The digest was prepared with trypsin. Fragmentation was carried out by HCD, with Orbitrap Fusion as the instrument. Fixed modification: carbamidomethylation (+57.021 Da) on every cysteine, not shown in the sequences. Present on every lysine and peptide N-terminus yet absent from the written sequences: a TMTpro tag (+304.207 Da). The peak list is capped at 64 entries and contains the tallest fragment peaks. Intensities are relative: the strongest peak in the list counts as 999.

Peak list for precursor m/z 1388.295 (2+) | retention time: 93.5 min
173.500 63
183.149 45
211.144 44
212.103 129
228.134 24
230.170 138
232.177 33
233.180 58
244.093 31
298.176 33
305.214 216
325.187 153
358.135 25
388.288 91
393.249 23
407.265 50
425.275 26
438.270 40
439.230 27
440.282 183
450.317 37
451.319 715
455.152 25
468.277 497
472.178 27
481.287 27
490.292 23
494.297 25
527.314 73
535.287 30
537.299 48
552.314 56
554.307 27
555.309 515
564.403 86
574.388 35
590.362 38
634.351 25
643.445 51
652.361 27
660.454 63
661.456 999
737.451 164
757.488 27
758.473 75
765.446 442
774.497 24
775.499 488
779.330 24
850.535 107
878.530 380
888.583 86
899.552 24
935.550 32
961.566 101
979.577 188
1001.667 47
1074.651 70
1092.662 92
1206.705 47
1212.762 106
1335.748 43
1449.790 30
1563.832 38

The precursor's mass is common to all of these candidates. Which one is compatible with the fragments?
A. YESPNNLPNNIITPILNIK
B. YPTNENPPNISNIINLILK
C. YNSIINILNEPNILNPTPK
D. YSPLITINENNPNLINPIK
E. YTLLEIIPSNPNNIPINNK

D
Matched b and y ions stand at 4 for A, 3 for B, 2 for C, 18 for D and 2 for E.

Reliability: secure
Assigned peaks:
m/z 183.149: internal PL-CO
m/z 211.144: internal PL
m/z 212.103: internal NP
m/z 228.134: internal IN
m/z 244.093: internal NE
m/z 298.176: internal SPL
m/z 305.214: intact tag
m/z 325.187: internal PNL
m/z 358.135: internal NEN
m/z 425.275: internal PLIT
m/z 438.270: internal PNLI
m/z 439.230: internal NPNL
m/z 440.282: a_1+
m/z 451.319: y_1+
m/z 468.277: b_1+
m/z 472.178: internal NENN
m/z 527.314: a_2+
m/z 537.299: b_2-H2O+
m/z 552.314: internal PNLIN
m/z 555.309: b_2+
m/z 564.403: y_2+
m/z 634.351: b_3-H2O+
m/z 643.445: y_3-H2O+
m/z 652.361: b_3+
m/z 661.456: y_3+
m/z 737.451: a_4+
m/z 757.488: y_4-H2O+
m/z 758.473: y_4-NH3+
m/z 765.446: b_4+
m/z 775.499: y_4+
m/z 850.535: a_5+
m/z 878.530: b_5+
m/z 888.583: y_5+
m/z 961.566: b_6-H2O+
m/z 979.577: b_6+
m/z 1001.667: y_6+
m/z 1074.651: b_7-H2O+
m/z 1092.662: b_7+
m/z 1206.705: b_8+
m/z 1212.762: y_8+
m/z 1335.748: b_9+
m/z 1449.790: b_10+
m/z 1563.832: b_11+